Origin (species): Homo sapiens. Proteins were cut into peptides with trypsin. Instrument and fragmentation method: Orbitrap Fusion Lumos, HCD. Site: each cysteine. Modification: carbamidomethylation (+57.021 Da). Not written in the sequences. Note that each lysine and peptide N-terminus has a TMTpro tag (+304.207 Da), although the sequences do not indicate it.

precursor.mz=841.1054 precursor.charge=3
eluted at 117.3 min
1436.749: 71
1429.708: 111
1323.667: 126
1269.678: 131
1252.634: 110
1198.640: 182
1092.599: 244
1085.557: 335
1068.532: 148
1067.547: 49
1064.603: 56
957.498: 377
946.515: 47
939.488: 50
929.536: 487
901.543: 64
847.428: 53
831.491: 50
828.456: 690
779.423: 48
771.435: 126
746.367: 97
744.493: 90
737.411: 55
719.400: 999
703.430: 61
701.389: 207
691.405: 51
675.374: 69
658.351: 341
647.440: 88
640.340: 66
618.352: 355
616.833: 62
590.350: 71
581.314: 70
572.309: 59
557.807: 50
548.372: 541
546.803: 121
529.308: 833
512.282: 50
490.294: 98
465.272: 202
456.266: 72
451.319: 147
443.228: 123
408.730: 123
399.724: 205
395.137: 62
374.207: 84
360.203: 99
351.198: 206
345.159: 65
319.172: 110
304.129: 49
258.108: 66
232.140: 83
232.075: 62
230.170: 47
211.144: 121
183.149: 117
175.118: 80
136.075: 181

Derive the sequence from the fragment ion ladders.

The neutral mass of the precursor (m/z 841.1054, 3+) is 2520.294 Da.

Series: y; read from: C-terminus; start: water plus a proton (19.018):
y1 175.118: +156.100 = R
y2 232.140: +57.022 = G
y3 319.172: +87.032 = S
y5 529.308: +210.136 = perhaps L/I + P (order unknown)
y6 658.351: +129.043 = E
y7 771.435: +113.084 = L/I
y8 828.456: +57.021 = G
y9 957.498: +129.042 = E
y10 1085.557: +128.059 = Q
y11 1198.640: +113.083 = L/I
y12 1269.678: +71.038 = A
y13 1429.708: +160.030 = C(+57.02)
Gap from the last y ion to MH+: 1091.59 = a gap that this step does not resolve

The b series goes from the N-terminus, and its starting value is a proton (1.007):
b 490.294: +489.287 = perhaps A + N, or G + Q, after taking off the terminal +304.21 (order unknown)
b 618.352: +128.058 = Q
b 719.400: +101.048 = T
b 929.536: +210.136 = perhaps L/I + P (order unknown)
b 1092.599: +163.063 = Y
b 1252.634: +160.035 = C(+57.02)
b 1323.667: +71.033 = A
b 1436.749: +113.082 = L/I

Reading, N- to C-terminus: (489.287 Da)QT(210.136 Da)YCALQEGLE(210.136 Da)SGR (unresolved stretches are given as masses). Mass does not tell L from I, so L stands for either.

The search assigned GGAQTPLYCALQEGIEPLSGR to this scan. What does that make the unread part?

- [+304.2071]-GGA: calculated 489.287, observed 489.287
- PL: calculated 210.137, observed 210.136
- PL: calculated 210.137, observed 210.136
The peptide's calculated mass is 2520.297 Da.

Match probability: 99%
Peak labels:
  136.08 imm. Y
  175.12 y(1)+
  183.15 PL-CO internal
  211.14 PL internal
  232.08 CA internal
  232.14 y(2)+
  258.11 QE internal
  319.17 y(3)+
  345.16 CAL internal
  374.21 PLY internal
  395.14 YCA internal
  490.29 b(3)+
  512.28 y(5)-NH3+
  529.31 y(5)+
  618.35 b(4)+
  640.34 y(6)-H2O+
  658.35 y(6)+
  691.41 a(5)+
  701.39 b(5)-H2O+
  719.40 b(5)+
  771.44 y(7)+
  828.46 y(8)+
  901.54 a(7)+
  929.54 b(7)+
  939.49 y(9)-H2O+
  957.50 y(9)+
  1064.60 a(8)+
  1067.55 y(10)-H2O+
  1068.53 y(10)-NH3+
  1085.56 y(10)+
  1092.60 b(8)+
  1198.64 y(11)+
  1252.63 b(9)+
  1269.68 y(12)+
  1323.67 b(10)+
  1429.71 y(13)+
  1436.75 b(11)+